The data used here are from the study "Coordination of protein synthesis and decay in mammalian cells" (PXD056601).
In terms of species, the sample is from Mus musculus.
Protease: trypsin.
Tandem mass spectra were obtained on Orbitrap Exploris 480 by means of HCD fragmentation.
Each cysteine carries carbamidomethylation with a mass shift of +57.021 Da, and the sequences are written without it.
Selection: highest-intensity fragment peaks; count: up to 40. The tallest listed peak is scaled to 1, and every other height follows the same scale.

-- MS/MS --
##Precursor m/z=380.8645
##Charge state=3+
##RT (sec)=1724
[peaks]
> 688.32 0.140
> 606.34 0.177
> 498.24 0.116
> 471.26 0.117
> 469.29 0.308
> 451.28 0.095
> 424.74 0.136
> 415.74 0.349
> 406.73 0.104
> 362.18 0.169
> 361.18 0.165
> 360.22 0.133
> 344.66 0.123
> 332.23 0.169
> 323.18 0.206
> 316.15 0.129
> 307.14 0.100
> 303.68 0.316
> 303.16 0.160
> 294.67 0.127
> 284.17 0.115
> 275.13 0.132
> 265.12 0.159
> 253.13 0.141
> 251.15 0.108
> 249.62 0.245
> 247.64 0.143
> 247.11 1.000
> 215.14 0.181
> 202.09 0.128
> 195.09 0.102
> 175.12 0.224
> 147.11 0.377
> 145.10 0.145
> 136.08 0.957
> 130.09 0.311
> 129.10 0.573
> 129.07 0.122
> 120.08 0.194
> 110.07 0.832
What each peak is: imm Y = 136.08, imm H = 110.07, y1-H2O = 129.10, y1 = 147.11, y7-H2O^2 = 415.74, y5^2 = 303.68, y1-NH3 = 130.09, y4 = 469.29, int(HGK) = 323.18, y5 = 606.34, y3 = 332.23, a2 = 265.12, y7^2 = 424.74, y6^2 = 360.22, int(IH) = 251.15, int(HG) = 195.09, y4-H2O = 451.28
Interpretation: EYEIHHGKK
Conf.: 99%
Also possible: none in contention
Elemental formula: C51H77N15O15; Mass error: -0.6 ppm; Protein: DnaJ homolog subfamily C member 10 (Dnajc10, Q9DC23)